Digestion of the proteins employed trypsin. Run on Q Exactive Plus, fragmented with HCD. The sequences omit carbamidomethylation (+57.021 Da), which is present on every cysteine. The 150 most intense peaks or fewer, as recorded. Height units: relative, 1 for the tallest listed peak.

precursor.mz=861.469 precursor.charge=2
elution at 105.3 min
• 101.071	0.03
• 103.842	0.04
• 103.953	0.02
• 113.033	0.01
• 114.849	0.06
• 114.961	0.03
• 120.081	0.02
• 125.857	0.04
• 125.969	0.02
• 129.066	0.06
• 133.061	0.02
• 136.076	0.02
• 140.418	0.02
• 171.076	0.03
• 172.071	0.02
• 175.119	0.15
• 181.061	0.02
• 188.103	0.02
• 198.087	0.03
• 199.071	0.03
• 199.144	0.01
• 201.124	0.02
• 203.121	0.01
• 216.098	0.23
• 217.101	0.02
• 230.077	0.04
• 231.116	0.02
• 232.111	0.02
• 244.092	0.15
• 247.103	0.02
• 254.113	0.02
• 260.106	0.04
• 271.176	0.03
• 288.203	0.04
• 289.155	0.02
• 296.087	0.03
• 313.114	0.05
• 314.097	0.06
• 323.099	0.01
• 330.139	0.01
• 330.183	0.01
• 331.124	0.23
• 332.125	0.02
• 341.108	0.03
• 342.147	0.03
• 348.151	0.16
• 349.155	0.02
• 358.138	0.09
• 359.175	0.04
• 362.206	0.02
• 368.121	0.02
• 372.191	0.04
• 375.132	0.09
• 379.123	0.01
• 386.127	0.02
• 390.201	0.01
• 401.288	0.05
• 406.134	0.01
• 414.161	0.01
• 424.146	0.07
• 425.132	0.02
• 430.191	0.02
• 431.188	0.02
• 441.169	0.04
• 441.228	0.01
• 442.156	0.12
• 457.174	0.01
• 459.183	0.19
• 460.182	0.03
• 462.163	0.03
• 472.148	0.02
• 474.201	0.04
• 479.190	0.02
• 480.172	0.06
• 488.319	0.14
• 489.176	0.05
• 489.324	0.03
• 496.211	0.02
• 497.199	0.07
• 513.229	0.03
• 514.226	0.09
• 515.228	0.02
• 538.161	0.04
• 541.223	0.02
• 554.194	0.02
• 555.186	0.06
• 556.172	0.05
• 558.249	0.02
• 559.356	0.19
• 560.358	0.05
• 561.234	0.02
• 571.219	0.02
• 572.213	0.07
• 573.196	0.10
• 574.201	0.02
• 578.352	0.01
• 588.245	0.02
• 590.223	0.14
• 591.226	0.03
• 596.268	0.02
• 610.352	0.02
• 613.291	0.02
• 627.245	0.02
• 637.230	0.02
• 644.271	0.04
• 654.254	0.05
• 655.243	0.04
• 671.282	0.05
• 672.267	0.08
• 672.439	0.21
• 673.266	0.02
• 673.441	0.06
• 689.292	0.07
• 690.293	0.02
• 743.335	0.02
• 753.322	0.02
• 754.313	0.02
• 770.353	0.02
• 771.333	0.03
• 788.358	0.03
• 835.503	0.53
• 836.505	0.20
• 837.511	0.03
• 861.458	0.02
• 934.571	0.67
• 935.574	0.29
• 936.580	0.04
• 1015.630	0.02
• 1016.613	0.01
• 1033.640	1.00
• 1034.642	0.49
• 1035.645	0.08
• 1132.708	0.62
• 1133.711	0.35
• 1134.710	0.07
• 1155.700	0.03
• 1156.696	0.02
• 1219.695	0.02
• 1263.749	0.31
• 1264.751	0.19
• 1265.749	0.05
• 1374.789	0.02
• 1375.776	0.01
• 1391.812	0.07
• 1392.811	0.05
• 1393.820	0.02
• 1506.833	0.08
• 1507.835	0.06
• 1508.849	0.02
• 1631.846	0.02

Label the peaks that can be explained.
[(175.119, "y1 +R"), (288.203, "y2 +I"), (401.288, "y3 +L"), (488.319, "y4 +S"), (559.356, "y5 +A"), (672.439, "y6 +L"), (835.503, "y7 +Y"), (934.571, "y8 +V"), (1033.640, "y9 +V"), (1132.708, "y10 +V"), (1263.749, "y11 +M"), (1391.812, "y12 +Q"), (1506.833, "y13 +D"), (216.098, "b2 +TN"), (331.124, "b3 +D"), (459.183, "b4 +Q"), (590.223, "b5 +M"), (689.292, "b6 +V"), (788.358, "b7 +V"), (271.176, "y2-NH3"), (1015.630, "y9-H2O"), (1016.613, "y9-NH3"), (1374.789, "y12-NH3"), (198.087, "b2-H2O"), (199.071, "b2-NH3"), (313.114, "b3-H2O"), (314.097, "b3-NH3"), (441.169, "b4-H2O"), (442.156, "b4-NH3"), (572.213, "b5-H2O"), (573.196, "b5-NH3"), (671.282, "b6-H2O"), (672.267, "b6-NH3"), (770.353, "b7-H2O"), (771.333, "b7-NH3"), (188.103, "a2"), (431.188, "a4"), (199.144, "int VV"), (201.124, "int SL"), (203.121, "int MV-CO"), (230.077, "int ND"), (231.116, "int MV"), (232.111, "int QM-CO"), (244.092, "int DQ"), (260.106, "int QM"), (330.183, "int MVV"), (358.138, "int NDQ"), (359.175, "int QMV"), (362.206, "int VVY"), (375.132, "int DQM"), (474.201, "int DQMV"), (489.176, "int NDQM"), (101.071, "Q immonium"), (136.076, "Y immonium"), (217.101, "b2+i"), (332.125, "b3+i"), (460.182, "b4+i"), (489.324, "y4+i"), (560.358, "y5+i"), (574.201, "b5-NH3+i"), (591.226, "b5+i"), (673.266, "b6-NH3+i"), (673.441, "y6+i"), (690.293, "b6+i"), (836.505, "y7+i"), (837.511, "y7+2i"), (935.574, "y8+i"), (936.580, "y8+2i"), (1034.642, "y9+i"), (1035.645, "y9+2i"), (1133.711, "y10+i"), (1134.710, "y10+2i"), (1264.751, "y11+i"), (1265.749, "y11+2i"), (1392.811, "y12+i"), (1393.820, "y12+2i"), (1507.835, "y13+i"), (1508.849, "y13+2i")]

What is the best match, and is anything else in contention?
TNDQMVVVYLASLIR (prob. 0.99)

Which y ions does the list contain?
y1, y2, y3, y4, y5, y6, y7, y8, y9, y10, y11, y12 and y13.

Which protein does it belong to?
26S proteasome non-ATPase regulatory subunit 7 (PSMD7, P51665), residues 253 to 267.

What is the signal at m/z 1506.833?
m/z: 1506.833 | Ion: y13 | Description: the last 13 residues (DQMVVVYLASLIR), charge 1+

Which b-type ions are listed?
b2, b3, b4, b5, b6 and b7.